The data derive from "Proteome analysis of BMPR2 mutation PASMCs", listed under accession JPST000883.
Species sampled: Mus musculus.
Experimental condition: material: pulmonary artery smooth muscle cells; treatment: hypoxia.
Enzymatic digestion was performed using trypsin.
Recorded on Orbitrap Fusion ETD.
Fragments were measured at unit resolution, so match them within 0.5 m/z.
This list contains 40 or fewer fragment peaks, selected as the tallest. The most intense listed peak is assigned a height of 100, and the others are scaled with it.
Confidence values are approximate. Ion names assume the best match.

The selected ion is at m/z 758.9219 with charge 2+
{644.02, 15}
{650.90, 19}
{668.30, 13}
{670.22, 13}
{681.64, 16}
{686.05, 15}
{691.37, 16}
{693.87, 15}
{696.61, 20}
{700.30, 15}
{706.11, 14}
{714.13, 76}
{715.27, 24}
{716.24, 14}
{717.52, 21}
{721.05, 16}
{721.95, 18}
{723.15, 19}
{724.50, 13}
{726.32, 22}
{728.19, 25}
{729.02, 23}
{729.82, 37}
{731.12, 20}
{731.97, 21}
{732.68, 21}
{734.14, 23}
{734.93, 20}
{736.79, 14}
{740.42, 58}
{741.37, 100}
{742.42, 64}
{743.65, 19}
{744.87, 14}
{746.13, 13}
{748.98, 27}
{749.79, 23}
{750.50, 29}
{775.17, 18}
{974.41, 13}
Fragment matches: -
Plausible peptides:
- KQGGITSEQAAVISK (possible, 60%)